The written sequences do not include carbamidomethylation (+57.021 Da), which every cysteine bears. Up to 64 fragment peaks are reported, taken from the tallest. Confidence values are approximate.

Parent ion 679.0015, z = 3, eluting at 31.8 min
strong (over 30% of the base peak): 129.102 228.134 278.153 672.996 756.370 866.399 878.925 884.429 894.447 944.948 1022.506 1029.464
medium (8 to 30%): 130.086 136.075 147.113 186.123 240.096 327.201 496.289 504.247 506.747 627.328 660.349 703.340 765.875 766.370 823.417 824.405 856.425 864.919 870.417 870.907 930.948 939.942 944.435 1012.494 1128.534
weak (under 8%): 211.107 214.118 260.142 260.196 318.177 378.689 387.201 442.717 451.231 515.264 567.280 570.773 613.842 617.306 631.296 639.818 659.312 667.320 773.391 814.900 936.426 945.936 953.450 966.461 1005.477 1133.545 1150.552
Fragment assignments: y1 +K = 147.113; y2 +M = 278.153; y4 +PE = 504.247; y5 +R = 660.349; y6 +Y = 823.417; y7 +A = 894.447; y8 +Q = 1022.506; y9 +Q = 1150.552; y10++ +Q = 639.818; b4 = 496.289; b5 +M = 627.328; b6 +E = 756.370; b6++ = 378.689; b7 +Q = 884.429; b7++ = 442.717; b8 +Q = 1012.494; b8++ = 506.747; b9++ +Q = 570.773; b12++ +AYR = 765.875; b14++ +PE = 878.925; b15++ +M = 944.435; y1-H2O = 129.102; y1-NH3 = 130.086; y2-H2O = 260.142; y8-NH3 = 1005.477; y9-NH3 = 1133.545; y9-NH3++ = 567.280; y10-NH3++ = 631.296; y15-NH3++ = 930.948; b14-NH3++ = 870.417; p-NH3+++ = 672.996; imm(Y) = 136.075; b12++ isotope = 766.370
Shortlist:
  RPLEMEQQQAYRPEMK as its M+1 isotope (good)
Modifications: none | Formula: C86H140N26O27S2 | Theoretical neutral mass: 2032.9823 Da | Share of listed intensity explained: 65% | From protein: Heterogeneous nuclear ribonucleoprotein U-like protein 1 (HNRNPUL1, Q9BUJ2) | Protein positions: 127-142 | Organism: Homo sapiens | Neutral mass: 2033.983 Da (M+1 peak) | Order not shown by the fragments: R1-E4, P13-E14

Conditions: Organism of origin: Homo sapiens. The peptides come from proteins digested with trypsin. MS2 fragmentation method: HCD.